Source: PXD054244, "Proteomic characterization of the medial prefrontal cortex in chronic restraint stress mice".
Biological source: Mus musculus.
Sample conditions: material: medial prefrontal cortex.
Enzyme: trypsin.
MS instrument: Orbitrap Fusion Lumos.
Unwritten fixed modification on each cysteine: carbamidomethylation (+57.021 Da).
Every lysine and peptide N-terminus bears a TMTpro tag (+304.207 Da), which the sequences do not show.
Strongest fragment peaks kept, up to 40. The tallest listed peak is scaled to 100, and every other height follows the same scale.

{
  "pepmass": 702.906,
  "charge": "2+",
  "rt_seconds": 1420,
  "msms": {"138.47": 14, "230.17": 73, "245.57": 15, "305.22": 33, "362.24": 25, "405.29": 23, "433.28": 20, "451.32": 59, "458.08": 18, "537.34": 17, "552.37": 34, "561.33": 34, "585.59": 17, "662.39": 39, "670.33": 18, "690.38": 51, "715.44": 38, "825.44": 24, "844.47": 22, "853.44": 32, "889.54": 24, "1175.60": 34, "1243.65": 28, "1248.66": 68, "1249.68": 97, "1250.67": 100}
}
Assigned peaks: 451.32 y1, 690.38 b4, 662.39 a4, 715.44 y3, 552.37 y2, 561.33 b3, 305.22 intact tag, 853.44 b5, 362.24 b1, 405.29 a2, 844.47 y4, 433.28 b2
Candidates, best first:
1. GAQEYTK (confidence 0.99)
Modified residues: only the fixed ones
Formula: C50[13C]14H103N11[15N]4O19
Share of listed intensity explained: 43%
Species: Mus musculus
Measured neutral mass: 1403.797 Da
Residues whose order the peaks leave open: none